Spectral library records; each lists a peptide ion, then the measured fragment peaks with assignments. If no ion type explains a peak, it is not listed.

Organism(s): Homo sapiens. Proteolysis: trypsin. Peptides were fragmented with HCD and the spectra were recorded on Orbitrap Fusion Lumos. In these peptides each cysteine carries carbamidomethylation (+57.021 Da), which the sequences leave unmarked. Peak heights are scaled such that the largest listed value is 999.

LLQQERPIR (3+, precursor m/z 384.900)
112.087	50	imm R-NH3
158.092	60	y1-NH3
175.119	419	y1
183.149	60	internal-PI-CO
199.181	350	a2
211.144	39	internal-PI
227.176	44	b2
242.150	62	internal-LQ
271.182	238	y4++
335.704	36	y5++
367.245	38	y3-H2O
368.230	70	y3-NH3
370.209	48	internal-LQQ
399.733	136	y6++
454.757	241	y7-H2O++
455.252	285	y7-NH3++
463.762	938	y7++
520.304	999	y8++
524.330	76	y4-NH3
653.373	99	y5-NH3
781.430	126	y6-NH3
Chance of being right: 0.99

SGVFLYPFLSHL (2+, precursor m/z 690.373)
120.081	535	imm F
136.076	204	imm Y
201.123	122	internal-LS
233.165	280	internal-FL-CO
244.129	444	b3
247.143	93	internal-VF
261.160	233	internal-FL
269.161	279	y2
356.193	295	y3
363.202	144	a4
391.198	201	b4
476.288	149	a5
504.280	100	b5
582.302	168	internal-PFLSH
616.347	105	y5
713.398	999	y6
876.461	735	y7
989.545	357	y8
1136.614	356	y9
Chance of being right: 0.99

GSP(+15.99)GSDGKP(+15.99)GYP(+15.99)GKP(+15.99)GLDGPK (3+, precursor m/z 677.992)
240.098	31	b3-H2O
244.165	31	y2
258.108	54	b3
299.171	101	internal-GKP(+15.99)
301.187	201	y3
334.140	33	internal-P(+15.99)GY
350.187	38	y7++
373.135	115	internal-P(+15.99)GSD
399.187	22	y4-NH3
416.215	19	y4
447.186	22	internal-P(+15.99)GYP(+15.99)
499.269	137	y10++
558.251	124	internal-P(+15.99)GSDGK
586.319	19	y6
629.974	782	y19+++
630.308	999	y19+++ isotope
632.304	32	internal-P(+15.99)GYP(+15.99)GK
665.835	133	y13++
671.988	38	precursor-H2O+++
681.352	20	y7-H2O
699.367	432	y7
729.882	20	y14++
758.392	74	y15++
815.906	47	y16++
859.423	81	y17++
878.928	16	y18-H2O++
884.483	54	y9
887.932	135	y18++
935.449	20	y19-H2O++
944.456	154	y19++
997.529	270	y10
1217.613	21	y12
1330.660	186	y13
Chance of being right: 0.90

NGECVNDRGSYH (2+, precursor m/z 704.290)
136.076	121	imm Y
156.077	999	y1
172.072	300	b2
301.115	265	b3
319.142	153	y2
554.237	177	y9++
619.297	149	y5
647.269	155	y11++
695.780	275	precursor-NH3++
848.374	349	y7
947.435	263	y8
1089.450	118	b10
1090.446	137	y9-NH3
1107.467	401	y9
1224.512	249	a11
1235.480	143	b11-NH3
1252.507	365	b11
Chance of being right: 0.99